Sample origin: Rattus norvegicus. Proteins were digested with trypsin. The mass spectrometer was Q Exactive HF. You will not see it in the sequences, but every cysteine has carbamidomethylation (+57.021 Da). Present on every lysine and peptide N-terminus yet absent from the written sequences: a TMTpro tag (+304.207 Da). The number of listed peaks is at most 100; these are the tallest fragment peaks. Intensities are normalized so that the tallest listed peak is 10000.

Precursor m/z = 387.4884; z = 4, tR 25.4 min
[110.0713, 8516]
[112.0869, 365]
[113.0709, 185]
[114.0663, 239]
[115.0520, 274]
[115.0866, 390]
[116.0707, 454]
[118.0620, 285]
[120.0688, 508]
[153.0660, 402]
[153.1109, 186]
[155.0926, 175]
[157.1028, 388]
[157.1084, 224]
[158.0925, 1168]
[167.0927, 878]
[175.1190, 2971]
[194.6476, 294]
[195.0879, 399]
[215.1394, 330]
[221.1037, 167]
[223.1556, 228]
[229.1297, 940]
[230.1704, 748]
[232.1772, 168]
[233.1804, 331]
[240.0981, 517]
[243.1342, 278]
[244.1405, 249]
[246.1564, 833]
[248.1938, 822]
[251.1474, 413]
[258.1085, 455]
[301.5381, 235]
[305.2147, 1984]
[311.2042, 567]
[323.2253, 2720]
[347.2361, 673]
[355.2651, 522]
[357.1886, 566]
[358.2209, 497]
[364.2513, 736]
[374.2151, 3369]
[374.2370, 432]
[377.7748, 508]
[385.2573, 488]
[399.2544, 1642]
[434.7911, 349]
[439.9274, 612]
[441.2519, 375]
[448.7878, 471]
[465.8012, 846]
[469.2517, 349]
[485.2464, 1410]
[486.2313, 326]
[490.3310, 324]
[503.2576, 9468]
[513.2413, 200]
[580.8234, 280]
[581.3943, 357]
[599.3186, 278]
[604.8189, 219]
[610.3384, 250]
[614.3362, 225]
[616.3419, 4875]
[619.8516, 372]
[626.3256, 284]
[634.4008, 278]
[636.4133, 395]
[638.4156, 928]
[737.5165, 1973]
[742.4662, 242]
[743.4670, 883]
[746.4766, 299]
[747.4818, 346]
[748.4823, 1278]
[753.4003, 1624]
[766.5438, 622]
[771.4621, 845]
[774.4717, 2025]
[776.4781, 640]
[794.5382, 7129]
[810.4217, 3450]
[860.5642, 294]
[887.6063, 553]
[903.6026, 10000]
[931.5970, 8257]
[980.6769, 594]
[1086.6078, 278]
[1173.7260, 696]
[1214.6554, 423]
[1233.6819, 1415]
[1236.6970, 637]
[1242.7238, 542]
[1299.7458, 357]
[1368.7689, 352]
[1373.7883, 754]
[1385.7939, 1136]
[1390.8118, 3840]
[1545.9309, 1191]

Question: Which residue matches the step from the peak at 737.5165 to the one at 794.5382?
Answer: The difference is 57.0217, which corresponds to glycine (G), residue mass 57.0215.

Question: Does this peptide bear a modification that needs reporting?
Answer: No, none to report.

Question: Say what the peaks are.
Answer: 175.1190 = y1 +R; 246.1564 = y2 +A; 374.2151 = y3 +Q; 503.2576 = y4 +E; 616.3419 = y5 +I; 753.4003 = y6 +H; 810.4217 = y7 +G; 737.5165 = b1 +K; 794.5382 = b2 +G; 931.5970 = b3 +H; 311.2042 = b3^3; 1173.7260 = b5 +IE; 157.1084 = y1-H2O; 158.0925 = y1-NH3; 229.1297 = y2-NH3; 357.1886 = y3-NH3; 485.2464 = y4-H2O; 486.2313 = y4-NH3; 599.3186 = y5-NH3; 766.5438 = a2; 903.6026 = a3; 167.0927 = int(GH-CO); 195.0879 = int(GH); 215.1394 = int(IE-CO); 240.0981 = int(EQ-H2O); 243.1342 = int(IE); 258.1085 = int(EQ); 110.0713 = immonium H; 112.0869 = immonium R-NH3; 305.2147 = tag ion

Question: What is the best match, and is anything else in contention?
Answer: KGHIEQAR (99%)

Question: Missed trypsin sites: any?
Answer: 1 found, after K1.

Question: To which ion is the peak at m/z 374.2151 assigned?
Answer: That's y3 at m/z 374.2151, in other words the last 3 residues (QAR), charge 1+.